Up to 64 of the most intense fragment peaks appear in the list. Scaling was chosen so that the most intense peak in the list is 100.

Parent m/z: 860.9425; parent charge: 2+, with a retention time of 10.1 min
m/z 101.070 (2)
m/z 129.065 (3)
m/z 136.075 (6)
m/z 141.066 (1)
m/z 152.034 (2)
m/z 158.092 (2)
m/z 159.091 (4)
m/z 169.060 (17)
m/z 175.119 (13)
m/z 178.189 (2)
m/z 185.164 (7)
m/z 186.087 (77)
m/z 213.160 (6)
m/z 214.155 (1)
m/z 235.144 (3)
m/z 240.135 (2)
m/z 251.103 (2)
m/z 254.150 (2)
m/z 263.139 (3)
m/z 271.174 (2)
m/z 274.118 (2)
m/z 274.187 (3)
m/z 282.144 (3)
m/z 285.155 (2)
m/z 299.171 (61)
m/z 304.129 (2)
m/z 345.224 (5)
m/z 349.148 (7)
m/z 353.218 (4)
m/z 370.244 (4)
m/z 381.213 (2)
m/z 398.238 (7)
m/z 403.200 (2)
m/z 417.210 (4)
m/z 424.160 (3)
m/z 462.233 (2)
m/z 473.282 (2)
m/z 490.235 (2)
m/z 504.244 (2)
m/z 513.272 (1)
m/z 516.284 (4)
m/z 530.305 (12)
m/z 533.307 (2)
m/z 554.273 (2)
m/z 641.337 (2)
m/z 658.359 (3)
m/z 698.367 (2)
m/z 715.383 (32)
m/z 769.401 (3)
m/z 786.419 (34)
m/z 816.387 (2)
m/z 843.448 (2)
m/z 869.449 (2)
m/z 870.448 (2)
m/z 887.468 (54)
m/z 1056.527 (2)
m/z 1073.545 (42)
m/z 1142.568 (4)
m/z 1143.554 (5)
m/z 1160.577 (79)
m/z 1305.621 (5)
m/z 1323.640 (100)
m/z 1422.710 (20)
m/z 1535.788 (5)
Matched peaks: 101.070: imm Q; 129.065: int(AG); 136.075: imm Y; 158.092: a2; 159.091: imm W; 169.060: b2-NH3; 175.119: y1; 185.164: int(LV-CO); 186.087: b2; 213.160: int(LV); 235.144: int(VY-CO); 251.103: int(YS); 263.139: int(VY); 271.174: a3; 274.118: int(SW); 274.187: y2; 282.144: b3-NH3; 299.171: b3; 345.224: y3; 370.244: a4; 381.213: b4-NH3; 398.238: b4; 473.282: y4; 513.272: y5-NH3; 530.305: y5; 641.337: y6-NH3; 658.359: y6; 715.383: y7; 786.419: y8; 869.449: y9-H2O; 870.448: y9-NH3; 887.468: y9; 1056.527: y10-NH3; 1073.545: y10; 1142.568: y11-H2O; 1143.554: y11-NH3; 1160.577: y11; 1305.621: y12-H2O; 1323.640: y12; 1422.710: y13; 1535.788: y14
Peptide matches:
#1 GQLVYSWTAGQGQAVR, 0.99
Mods: none; Error: +0.7 ppm; Intensity explained: 92%; Observed mass: 1719.870 Da; Order not fixed by the main ion series: G1-Q2

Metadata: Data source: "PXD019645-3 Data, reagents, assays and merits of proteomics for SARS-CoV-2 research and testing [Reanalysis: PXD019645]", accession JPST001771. Recorded for this sample: material: cells. Enzymatic digestion was performed using trypsin. The spectra were recorded on Orbitrap Fusion Lumos.